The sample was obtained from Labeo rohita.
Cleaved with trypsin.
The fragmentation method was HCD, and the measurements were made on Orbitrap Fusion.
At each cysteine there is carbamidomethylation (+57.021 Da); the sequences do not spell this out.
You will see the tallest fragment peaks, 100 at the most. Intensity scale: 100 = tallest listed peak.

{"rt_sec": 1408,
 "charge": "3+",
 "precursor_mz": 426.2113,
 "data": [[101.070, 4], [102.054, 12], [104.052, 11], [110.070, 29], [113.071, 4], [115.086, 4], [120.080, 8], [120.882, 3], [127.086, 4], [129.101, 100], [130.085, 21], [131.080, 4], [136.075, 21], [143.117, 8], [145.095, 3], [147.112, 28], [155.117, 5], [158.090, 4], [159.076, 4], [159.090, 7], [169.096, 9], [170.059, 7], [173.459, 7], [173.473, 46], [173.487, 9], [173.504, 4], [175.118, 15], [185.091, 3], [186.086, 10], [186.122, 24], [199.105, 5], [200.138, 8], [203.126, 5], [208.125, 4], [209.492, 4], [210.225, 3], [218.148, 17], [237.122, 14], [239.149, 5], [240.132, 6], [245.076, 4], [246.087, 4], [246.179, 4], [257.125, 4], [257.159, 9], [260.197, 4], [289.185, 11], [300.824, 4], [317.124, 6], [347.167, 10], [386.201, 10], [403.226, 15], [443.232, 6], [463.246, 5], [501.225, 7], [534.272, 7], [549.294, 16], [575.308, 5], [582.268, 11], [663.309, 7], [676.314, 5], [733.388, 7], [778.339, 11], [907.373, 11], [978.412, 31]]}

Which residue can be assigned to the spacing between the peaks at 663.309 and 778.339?
Gap: 115.030 | Match: aspartate (D) | Residue mass: 115.027

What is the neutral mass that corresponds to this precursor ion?
A neutral mass of 1275.612 Da follows from (m/z − 1.00728) × 3.

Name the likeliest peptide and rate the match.
IGKAEDEMNAAK
Estimated probability: 99%
Other contenders: nothing close

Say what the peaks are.
y1-H2O: 129.101
y9: 978.412
y1: 147.112
y1-NH3: 130.085
y2: 218.148
y4: 403.226
immonium E: 102.054
y3: 289.185
y8: 907.373
immonium M: 104.052
y7: 778.339
y11 2+: 582.268
y4-NH3: 386.201
GKA internal: 257.159
y2-H2O: 200.138
a2: 143.117
y5: 534.272
y6: 663.309
MNA internal: 317.124
y3 2+: 145.095

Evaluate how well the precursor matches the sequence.
The calculated m/z is 426.2116, so the error is -0.6 ppm.

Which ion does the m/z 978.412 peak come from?
The peak at m/z 978.412 belongs to y9, i.e. the last 9 residues (AEDEMNAAK), charge 1+.

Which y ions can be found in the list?
y1, y2, y3, y4, y5, y6, y7, y8, y9 and y11.